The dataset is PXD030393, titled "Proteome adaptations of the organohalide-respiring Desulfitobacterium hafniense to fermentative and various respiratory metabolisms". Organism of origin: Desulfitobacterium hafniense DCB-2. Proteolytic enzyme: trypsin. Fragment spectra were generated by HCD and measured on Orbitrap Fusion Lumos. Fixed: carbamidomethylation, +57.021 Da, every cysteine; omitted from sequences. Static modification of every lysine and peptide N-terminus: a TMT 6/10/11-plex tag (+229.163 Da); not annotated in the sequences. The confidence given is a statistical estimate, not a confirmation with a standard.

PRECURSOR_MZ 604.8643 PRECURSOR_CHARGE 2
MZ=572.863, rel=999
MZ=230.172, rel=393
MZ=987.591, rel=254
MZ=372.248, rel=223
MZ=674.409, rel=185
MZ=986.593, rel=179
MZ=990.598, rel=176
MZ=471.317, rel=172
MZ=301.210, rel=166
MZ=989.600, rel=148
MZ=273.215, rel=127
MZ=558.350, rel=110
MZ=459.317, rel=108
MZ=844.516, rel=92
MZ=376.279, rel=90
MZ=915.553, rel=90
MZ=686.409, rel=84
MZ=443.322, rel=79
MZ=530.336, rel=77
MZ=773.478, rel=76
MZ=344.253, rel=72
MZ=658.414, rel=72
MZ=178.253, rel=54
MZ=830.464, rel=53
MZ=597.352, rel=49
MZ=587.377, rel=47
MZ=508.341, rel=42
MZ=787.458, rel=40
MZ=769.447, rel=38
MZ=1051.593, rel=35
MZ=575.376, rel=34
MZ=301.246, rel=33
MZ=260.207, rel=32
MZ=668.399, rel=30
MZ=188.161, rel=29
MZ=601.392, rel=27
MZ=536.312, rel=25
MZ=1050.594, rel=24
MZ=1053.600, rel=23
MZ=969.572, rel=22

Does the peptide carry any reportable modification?
Yes, record oxidation on M6.

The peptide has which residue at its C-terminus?
Lysine, i.e. K.

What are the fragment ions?
- 230.172: whole tag
- 273.215: a1+
- 301.210: b1+
- 344.253: a2+
- 372.248: b2+
- 376.279: y1+
- 443.322: a3+
- 459.317: y2-CH4SO+
- 471.317: b3+
- 558.350: b4+
- 572.863: precursor-CH4SO++
- 587.377: y3-CH4SO+
- 658.414: a5+
- 668.399: b5-H2O+
- 674.409: y4-CH4SO+
- 686.409: b5+
- 769.447: b6-CH4SO+
- 773.478: y5-CH4SO+
- 844.516: y6-CH4SO+

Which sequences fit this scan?
1. AAVSQM[Oxidation]K - 99%

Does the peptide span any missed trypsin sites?
It has none.

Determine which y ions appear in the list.
y1.